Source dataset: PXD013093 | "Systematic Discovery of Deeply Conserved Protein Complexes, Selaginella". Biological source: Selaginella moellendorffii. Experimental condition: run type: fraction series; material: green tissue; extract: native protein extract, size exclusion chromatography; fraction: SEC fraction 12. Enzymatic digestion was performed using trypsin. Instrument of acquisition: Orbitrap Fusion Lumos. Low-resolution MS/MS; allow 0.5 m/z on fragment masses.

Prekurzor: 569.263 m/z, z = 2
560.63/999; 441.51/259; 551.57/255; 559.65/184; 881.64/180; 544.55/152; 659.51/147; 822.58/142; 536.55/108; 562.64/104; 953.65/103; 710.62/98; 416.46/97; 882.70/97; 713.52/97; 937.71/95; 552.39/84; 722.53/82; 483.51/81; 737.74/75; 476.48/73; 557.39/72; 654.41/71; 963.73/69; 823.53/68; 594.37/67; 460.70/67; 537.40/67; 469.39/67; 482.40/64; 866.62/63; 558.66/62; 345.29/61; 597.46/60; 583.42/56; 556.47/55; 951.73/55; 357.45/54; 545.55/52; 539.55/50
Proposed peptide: GEEYDGAAAVR, 0.99
Modifications: none
Cleavages seen: 7 of 10
Precursor neutral mass: 1136.511 Da
Residues the ladder does not order: G1-E2, G6-A7, A9-V10
Matched peaks: 345.29 = y(3) | 416.46 = y(4) | 544.55 = y(6) | 659.51 = y(7) | 822.58 = y(8) | 951.73 = y(9) | 476.48 = y(9)++ | 594.37 = b(5) | 722.53 = b(7) | 963.73 = b(10) | 560.63 = precursor-H2O++ | 545.55 = y(6) M+1 | 823.53 = y(8) M+1